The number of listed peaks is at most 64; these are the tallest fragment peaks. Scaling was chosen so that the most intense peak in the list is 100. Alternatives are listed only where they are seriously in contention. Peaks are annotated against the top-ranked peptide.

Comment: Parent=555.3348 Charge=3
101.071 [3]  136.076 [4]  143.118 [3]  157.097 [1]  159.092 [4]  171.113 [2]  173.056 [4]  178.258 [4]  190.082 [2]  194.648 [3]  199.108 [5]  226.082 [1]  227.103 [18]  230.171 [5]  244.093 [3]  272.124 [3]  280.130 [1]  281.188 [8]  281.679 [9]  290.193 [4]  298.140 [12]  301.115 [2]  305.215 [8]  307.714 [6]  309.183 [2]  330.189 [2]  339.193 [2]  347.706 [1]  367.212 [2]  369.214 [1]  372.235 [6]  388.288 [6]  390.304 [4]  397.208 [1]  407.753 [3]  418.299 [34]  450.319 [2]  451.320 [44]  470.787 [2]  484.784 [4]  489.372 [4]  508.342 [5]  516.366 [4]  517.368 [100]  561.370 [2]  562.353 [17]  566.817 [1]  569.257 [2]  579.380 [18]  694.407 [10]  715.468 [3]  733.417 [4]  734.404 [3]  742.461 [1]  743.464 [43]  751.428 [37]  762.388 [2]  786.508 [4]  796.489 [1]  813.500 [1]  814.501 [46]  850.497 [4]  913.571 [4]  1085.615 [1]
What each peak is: 451.320 = y1 +K[TMTpro]; 579.380 = y2 +Q; 290.193 = y2++; 694.407 = y3 +D; 347.706 = y3++; 751.428 = y4 +G; 850.497 = y5 +V; 418.299 = b1 +[TMTpro]-L; 517.368 = b2 +V; 743.464 = b4 +PE; 814.501 = b5 +A; 913.571 = b6 +V; 1085.615 = b8 +GD; 561.370 = y2-H2O; 562.353 = y2-NH3; 281.679 = y2-NH3++; 339.193 = y3-NH3++; 733.417 = y4-H2O; 734.404 = y4-NH3; 367.212 = y4-H2O++; 796.489 = b5-H2O; 390.304 = a1; 489.372 = a2; 715.468 = a4; 786.508 = a5; 143.118 = AV-CO internal; 157.097 = VG internal; 171.113 = AV internal; 173.056 = GD internal; 199.108 = PE-CO internal; 227.103 = PE internal; 244.093 = DQ internal; 272.124 = VGD internal; 280.130 = PEA-H2O internal; 298.140 = PEA internal; 301.115 = GDQ internal; 397.208 = VPEA internal; 569.257 = PEAVGD internal; 101.071 = immonium Q; 305.215 = whole tag
Candidate peptides:
1. [TMTpro]-LVPEAVGDQK[TMTpro]	99%
Modifications: a TMTpro tag on the N-terminus and a TMTpro tag on K10 | Formula: C62[13C]14H128N14[15N]4O22 | Calculated monoisotopic mass: 1662.9802 Da | Matched intensity: 86% | Backbone bonds with an ion: 8 of 9 | Protein: Cysteine--tRNA ligase, cytoplasmic (Cars1, Q9ER72) | Organism: Mus musculus | Observed mass: 1662.983 Da

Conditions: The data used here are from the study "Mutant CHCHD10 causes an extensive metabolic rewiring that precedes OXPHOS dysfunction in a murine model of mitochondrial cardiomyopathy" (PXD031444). Sampled organism(s): Mus musculus. Sample conditions: material: heart. The protein sample was treated with trypsin for digestion. Instrument = Orbitrap Fusion Lumos; fragmentation = HCD.